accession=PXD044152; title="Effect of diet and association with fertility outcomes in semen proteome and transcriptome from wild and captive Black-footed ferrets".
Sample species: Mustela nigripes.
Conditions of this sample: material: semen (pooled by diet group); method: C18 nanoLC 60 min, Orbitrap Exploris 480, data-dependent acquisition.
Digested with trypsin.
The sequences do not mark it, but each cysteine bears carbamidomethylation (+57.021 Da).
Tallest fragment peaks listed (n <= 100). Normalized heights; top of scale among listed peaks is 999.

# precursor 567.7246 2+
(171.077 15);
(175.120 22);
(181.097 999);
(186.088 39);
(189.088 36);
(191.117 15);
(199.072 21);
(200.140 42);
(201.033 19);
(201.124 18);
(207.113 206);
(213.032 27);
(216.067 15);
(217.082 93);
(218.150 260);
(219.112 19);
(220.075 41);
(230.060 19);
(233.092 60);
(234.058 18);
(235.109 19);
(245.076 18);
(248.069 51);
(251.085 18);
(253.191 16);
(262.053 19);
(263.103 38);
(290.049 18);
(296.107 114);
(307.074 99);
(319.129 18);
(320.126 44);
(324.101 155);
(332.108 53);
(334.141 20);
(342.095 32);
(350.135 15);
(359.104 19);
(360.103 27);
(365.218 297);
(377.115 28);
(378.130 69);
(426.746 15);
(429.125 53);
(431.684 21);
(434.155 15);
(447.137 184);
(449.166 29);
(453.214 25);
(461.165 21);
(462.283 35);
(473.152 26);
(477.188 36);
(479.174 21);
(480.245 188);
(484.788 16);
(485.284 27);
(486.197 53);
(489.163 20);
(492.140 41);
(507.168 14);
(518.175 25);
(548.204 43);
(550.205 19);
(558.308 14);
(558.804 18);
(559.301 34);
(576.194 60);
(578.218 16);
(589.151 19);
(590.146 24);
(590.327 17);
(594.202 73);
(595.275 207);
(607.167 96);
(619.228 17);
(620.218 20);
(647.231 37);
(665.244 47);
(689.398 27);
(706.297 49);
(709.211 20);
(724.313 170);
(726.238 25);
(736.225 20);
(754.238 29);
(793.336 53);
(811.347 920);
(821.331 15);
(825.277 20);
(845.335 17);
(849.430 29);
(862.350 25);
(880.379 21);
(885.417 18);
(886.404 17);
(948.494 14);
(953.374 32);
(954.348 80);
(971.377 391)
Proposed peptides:
- YCSEDDFAK, 0.99
Modifications: only the fixed ones | Formula: C48H67N11O19S | Explained intensity: 58% | Protein match: Binder of sperm protein homolog 1 (LOC106007309, A0A8U0TG33) | Position in protein: 71-79 | Measured neutral mass: 1133.435 Da
Marked peaks: [(218.150, "y2"), (365.218, "y3"), (480.245, "y4"), (595.275, "y5"), (724.313, "y6"), (811.347, "y7"), (971.377, "y8"), (486.197, "y8²⁺"), (324.101, "b2"), (200.140, "y2-H2O"), (201.124, "y2-NH3"), (706.297, "y6-H2O"), (793.336, "y7-H2O"), (953.374, "y8-H2O"), (954.348, "y8-NH3"), (477.188, "y8-H2O²⁺"), (296.107, "a2"), (189.088, "int(SE-CO)"), (191.117, "int(FA-CO)"), (199.072, "int(SE-H2O)"), (217.082, "int(SE)"), (219.112, "int(FA)"), (220.075, "int(CS-CO)"), (230.060, "int(CS-H2O)"), (235.109, "int(DF-CO)"), (245.076, "int(ED)"), (248.069, "int(CS)"), (263.103, "int(DF)"), (332.108, "int(SED)"), (334.141, "int(DFA)"), (342.095, "int(EDD-H2O)"), (359.104, "int(CSE-H2O)"), (360.103, "int(EDD)"), (377.115, "int(CSE)"), (378.130, "int(DDF)"), (447.137, "int(SEDD)"), (449.166, "int(DDFA)"), (492.140, "int(CSED)")]